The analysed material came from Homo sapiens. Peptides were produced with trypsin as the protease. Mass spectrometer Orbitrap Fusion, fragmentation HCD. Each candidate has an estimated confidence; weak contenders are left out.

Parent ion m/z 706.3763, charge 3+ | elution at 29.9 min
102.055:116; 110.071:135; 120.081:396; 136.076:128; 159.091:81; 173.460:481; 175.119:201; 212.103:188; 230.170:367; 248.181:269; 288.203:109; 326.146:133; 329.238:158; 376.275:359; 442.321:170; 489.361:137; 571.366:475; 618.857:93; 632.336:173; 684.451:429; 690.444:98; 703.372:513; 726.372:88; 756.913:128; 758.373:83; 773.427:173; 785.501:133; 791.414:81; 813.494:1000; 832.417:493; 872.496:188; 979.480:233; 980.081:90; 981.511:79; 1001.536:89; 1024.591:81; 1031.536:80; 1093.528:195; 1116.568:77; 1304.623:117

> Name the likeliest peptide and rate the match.
[TMT6plex]-VLELEPNNFEATNELR 99%

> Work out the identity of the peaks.
y_1: 175.12
y_2: 288.20
y_5: 632.34
y_6: 703.37
y_7: 832.42
y_8: 979.48
y_9: 1093.53
y_11: 1304.62
b_1: 329.24
b_2: 442.32
b_3: 571.37
b_4: 684.45
b_5: 813.49
b_7: 1024.59
a_5: 785.50
PN internal: 212.10
PNN internal: 326.15
imm(E): 102.06
imm(F): 120.08
intact tag: 230.17

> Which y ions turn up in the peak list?
y1, y2, y5, y6, y7, y8, y9 and y11.